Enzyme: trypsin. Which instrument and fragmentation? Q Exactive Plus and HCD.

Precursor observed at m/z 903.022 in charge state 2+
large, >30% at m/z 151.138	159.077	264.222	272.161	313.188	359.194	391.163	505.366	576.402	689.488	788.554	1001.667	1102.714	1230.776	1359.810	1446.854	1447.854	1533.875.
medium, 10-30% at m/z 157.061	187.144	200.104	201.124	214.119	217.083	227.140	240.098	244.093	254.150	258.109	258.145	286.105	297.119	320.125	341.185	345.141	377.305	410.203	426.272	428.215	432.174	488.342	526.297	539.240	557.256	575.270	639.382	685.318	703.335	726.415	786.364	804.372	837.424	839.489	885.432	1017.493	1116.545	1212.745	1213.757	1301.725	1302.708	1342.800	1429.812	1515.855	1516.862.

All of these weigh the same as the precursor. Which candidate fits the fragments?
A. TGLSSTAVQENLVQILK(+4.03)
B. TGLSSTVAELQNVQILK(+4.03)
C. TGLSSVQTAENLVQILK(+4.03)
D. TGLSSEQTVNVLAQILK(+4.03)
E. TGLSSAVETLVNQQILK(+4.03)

D.

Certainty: 99%
Matched peaks: 151.138 is y1, 159.077 is b2, 200.104 is AQ internal, 201.124 is LS internal, 214.119 is VN internal, 217.083 is SE internal, 240.098 is EQ-H2O internal, 254.150 is b3-H2O, 258.109 is EQ internal, 258.145 is GLS internal, 264.222 is y2, 272.161 is b3, 313.188 is VNV internal, 341.185 is b4-H2O, 345.141 is SEQ internal, 359.194 is b4, 377.305 is y3, 426.272 is VNVL internal, 428.215 is b5-H2O, 432.174 is SSEQ internal, 488.342 is y4-NH3, 505.366 is y4, 557.256 is b6-H2O, 575.270 is b6, 576.402 is y5, 685.318 is b7-H2O, 689.488 is y6, 703.335 is b7, 786.364 is b8-H2O, 788.554 is y7, 804.372 is b8, 885.432 is b9-H2O, 1001.667 is y9, 1017.493 is b10, 1102.714 is y10, 1116.545 is b11, 1212.745 is y11-H2O, 1213.757 is y11-NH3, 1230.776 is y11, 1342.800 is y12-NH3, 1359.810 is y12, 1429.812 is y13-NH3, 1446.854 is y13, 1447.854 is y13 isotope, 1515.855 is y14-H2O, 1516.862 is y14-NH3, 1533.875 is y14